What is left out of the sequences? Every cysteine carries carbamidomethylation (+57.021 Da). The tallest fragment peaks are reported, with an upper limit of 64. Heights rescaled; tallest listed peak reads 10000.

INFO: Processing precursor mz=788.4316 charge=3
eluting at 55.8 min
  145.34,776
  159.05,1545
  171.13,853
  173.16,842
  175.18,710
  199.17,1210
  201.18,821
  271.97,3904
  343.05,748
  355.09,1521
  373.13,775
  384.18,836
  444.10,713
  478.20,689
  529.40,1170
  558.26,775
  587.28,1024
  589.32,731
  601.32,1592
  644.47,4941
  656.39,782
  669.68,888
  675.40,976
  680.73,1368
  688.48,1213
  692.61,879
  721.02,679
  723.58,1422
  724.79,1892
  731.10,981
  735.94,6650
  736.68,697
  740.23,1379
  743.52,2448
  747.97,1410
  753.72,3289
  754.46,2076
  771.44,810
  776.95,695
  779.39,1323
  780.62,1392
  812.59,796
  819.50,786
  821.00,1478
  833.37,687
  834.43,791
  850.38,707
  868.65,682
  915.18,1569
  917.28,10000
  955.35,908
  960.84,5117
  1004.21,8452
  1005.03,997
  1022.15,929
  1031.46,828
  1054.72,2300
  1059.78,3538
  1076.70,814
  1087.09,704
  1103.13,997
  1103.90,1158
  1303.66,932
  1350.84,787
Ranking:
1. ASPTSSPQIRPGGTLGIVGGGQLGR (near certain, 99%)
PTMs: none
Elemental formula: C100H171N33O33
Precursor mass error: +0.5 ppm
Share of listed intensity explained: 48%
Bond coverage: 14 of 24
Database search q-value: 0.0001
Protein: N5-carboxyaminoimidazole ribonucleotide synthase (purK, A0AAX3WKE8)
Taxon: Methylorubrum extorquens
Measured neutral mass: 2362.273 Da
Fragment annotation: b2 at 159.05, y3++ at 173.16, y1 at 175.18, b5 at 444.10, y6 at 587.28, y7 at 644.47, b14++ at 669.68, y23+++ at 735.94, y8 at 743.52, y16++ at 747.97, b16++ at 754.46, y18++ at 868.65, y19++ at 917.28, y20++ at 960.84, y21++ at 1004.21, y22++ at 1054.72, y23++ at 1103.13

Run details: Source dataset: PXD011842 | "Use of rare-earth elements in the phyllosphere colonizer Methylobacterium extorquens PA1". Species of origin: Methylorubrum extorquens PA1. Recorded for this sample: strain: PA1; material: bacterial cells; setting: in planta (Arabidopsis thaliana phyllosphere). For digestion, trypsin was used. MS/MS on Orbitrap Fusion, fragmentation by HCD. MS2 resolution: low (0.5 m/z tolerance).